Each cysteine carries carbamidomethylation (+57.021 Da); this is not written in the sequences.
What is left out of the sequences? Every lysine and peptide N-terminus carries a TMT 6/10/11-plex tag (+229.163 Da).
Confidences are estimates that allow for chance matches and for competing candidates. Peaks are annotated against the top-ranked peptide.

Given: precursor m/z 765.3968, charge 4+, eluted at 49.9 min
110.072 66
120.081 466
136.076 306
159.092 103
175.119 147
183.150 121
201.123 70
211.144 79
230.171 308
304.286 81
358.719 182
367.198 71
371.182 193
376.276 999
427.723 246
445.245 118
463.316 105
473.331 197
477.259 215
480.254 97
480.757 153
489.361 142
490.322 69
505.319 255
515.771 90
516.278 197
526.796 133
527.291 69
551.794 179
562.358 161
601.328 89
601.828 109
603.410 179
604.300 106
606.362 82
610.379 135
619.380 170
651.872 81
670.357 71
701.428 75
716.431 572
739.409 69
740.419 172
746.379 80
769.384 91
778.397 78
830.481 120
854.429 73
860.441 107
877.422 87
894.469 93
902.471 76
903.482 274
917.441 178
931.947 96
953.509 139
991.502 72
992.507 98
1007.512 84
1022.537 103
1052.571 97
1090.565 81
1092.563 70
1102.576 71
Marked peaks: 376.276 -> y1 | 562.358 -> y2 | 619.380 -> y3 | 716.431 -> y4 | 358.719 -> y4(2+) | 830.481 -> y5 | 860.441 -> y13(2+) | 604.300 -> b3 | 371.182 -> b4(2+) | 854.429 -> b5 | 427.723 -> b5(2+) | 953.509 -> b6 | 477.259 -> b6(2+) | 1052.571 -> b7 | 526.796 -> b7(2+) | 670.357 -> b9(2+) | 778.397 -> b11(2+) | 917.441 -> b13(2+) | 769.384 -> b11-18(2+) | 183.150 -> internal-PL-28 | 211.144 -> internal-PL | 110.072 -> immonium H | 136.076 -> immonium Y | 159.092 -> immonium W | 230.171 -> intact tag
Likeliest peptide: DMQHLVVWTSEYDPLANNPGWK
Posterior probability: 99%
Runners-up: nothing close
PTMs: only the fixed ones | Calculated monoisotopic mass: 3057.5424 Da | Precursor error: +5.1 ppm | Explained intensity: 51% | Cleavages seen: 13 of 21 | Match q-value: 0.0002 | Protein: Neuroendocrine convertase 1 (Pcsk1, P28840) | Protein positions: 406-427 | Stretches of unproven order: D1-Q3, W8-T9, S10-E11, Y12-D13, P14-N17

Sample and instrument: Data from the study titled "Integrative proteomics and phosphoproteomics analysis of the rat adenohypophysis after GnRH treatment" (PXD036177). This one is from Rattus norvegicus. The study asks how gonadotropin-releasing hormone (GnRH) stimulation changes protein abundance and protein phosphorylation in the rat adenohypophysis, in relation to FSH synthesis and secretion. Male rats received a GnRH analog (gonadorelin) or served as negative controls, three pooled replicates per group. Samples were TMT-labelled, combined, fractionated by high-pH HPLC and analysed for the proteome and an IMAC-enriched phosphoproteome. Conditions of this sample: material: adenohypophysis; multiplexed conditions: negative control and GnRH (gonadorelin) treated. For digestion, trypsin was used. Fragmentation was carried out by HCD, with Q Exactive HF as the instrument.